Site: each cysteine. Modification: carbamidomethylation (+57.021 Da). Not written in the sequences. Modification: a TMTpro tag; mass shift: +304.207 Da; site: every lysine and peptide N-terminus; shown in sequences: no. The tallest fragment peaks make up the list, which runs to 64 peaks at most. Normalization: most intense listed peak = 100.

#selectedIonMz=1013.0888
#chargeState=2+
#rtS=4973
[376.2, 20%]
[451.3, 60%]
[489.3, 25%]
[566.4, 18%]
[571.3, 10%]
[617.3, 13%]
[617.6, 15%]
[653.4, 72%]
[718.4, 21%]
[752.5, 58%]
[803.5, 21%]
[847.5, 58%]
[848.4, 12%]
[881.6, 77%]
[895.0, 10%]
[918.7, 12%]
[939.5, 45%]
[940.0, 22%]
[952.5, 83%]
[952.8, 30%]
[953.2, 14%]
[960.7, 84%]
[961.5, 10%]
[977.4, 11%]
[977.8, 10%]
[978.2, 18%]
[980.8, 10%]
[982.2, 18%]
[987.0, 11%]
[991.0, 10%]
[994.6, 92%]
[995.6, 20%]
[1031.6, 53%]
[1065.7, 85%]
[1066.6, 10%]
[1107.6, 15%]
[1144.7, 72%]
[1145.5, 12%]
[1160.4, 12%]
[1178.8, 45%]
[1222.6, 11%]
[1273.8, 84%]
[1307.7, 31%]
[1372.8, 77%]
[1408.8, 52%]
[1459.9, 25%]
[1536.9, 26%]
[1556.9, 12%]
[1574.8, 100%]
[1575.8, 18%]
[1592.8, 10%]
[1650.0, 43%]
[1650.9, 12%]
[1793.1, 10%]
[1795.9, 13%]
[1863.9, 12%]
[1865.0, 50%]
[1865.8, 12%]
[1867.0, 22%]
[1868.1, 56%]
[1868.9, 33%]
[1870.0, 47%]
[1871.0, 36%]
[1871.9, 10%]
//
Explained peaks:
mz,ion
451.3,y1 +K
566.4,y2 +D
653.4,y3 +S
752.5,y4 +V
881.6,y5 +E
994.6,y6 +L
1065.7,y7 +A
1178.8,y8 +L
1307.7,y9 +E
1408.8,y10 +T
1536.9,y11 +Q
1650.0,y12 +L
376.2,b1 +A
489.3,b2 +L
617.6,b3 +Q
718.4,b4 +T
847.5,b5 +E
960.7,b6 +L
1031.6,b7 +A
1144.7,b8 +L
1273.8,b9 +E
1372.8,b10 +V
1459.9,b11 +S
1574.8,b12 +D
1556.9,b12-H2O
848.4,b5 isotope
961.5,b6 isotope
995.6,y6 isotope
1066.6,y7 isotope
1575.8,b12 isotope
1650.9,y12 isotope
Top hit: ALQTELALEVSDK [99%]
Mods: only the fixed ones; Backbone bonds with an ion: 12 of 12; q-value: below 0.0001; Taxon: Streptomyces formicae; Order taken from the database: none

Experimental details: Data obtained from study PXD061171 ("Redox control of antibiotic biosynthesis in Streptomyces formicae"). Organism of origin: Streptomyces formicae. The sample: material: whole-cell biomass; medium: SFM agar; time: 5 days growth. The protein sample was treated with trypsin for digestion. Fragmentation by CID; spectra measured on Orbitrap Eclipse. Fragment m/z values are accurate only to about 0.5.